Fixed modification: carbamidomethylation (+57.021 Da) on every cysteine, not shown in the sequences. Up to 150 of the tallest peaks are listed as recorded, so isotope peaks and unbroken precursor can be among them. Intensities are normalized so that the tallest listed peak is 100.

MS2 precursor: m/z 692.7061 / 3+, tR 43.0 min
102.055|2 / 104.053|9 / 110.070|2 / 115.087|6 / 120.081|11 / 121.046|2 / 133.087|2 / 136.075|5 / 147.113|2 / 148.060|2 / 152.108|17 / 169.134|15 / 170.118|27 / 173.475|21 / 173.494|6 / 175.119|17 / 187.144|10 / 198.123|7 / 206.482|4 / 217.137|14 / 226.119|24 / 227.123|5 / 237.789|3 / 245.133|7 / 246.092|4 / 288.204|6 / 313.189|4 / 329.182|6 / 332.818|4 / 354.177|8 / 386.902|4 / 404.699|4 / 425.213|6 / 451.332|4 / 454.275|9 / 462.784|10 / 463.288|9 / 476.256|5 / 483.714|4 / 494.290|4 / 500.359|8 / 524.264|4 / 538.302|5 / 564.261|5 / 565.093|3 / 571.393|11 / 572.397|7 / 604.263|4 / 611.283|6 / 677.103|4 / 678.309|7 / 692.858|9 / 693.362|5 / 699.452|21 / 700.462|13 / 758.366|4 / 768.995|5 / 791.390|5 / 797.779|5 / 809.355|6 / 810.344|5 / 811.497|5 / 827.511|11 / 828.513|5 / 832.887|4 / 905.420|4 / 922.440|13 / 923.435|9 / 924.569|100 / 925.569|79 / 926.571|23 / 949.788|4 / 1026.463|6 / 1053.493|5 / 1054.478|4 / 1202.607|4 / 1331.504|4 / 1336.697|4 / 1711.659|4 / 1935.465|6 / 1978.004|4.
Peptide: IMESFK(lac)NMVPQQALVIR
Confidence: 90%
Mods: lactylation on K6
Elemental formula: C92H154N24O26S2
Theoretical neutral mass: 2075.0908 Da
Precursor mass error: +2.8 ppm
Backbone bonds with an ion: 11 of 16
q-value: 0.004
Stretches of unproven order: I1-M2, E3-K6, L14-V15
Fragment matches:
y1+ +R	175.119
y2+ +I	288.204
y4+ +LV	500.359
y5+ +A	571.393
y6+ +Q	699.452
y7+ +Q	827.511
y8+ +P	924.569
y8++	462.784
b2+ +IM	245.133
b6++	404.699
b7+ +N	922.440
b8+ +M	1053.493
y8-NH3++	454.275
b7-NH3+	905.420
a2+	217.137
int. PQ-CO	198.123
int. PQ	226.119
int. NM	246.092
int. QAL	313.189
int. PQQ	354.177
int. PQQA	425.213
int. PQQAL	538.302
immonium E	102.055
immonium M	104.053
immonium F	120.081
int. PQ 13C	227.123
y8++ 13C	463.288
y5+ 13C	572.397
y7+ 13C	828.513
y8+ 13C	925.569
y8+ 13C2	926.571

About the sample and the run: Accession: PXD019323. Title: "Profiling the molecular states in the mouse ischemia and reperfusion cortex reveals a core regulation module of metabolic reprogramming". Taxonomy: Mus musculus. The protease used was trypsin. The instrument in this experiment was Q Exactive Plus; ions were fragmented by HCD.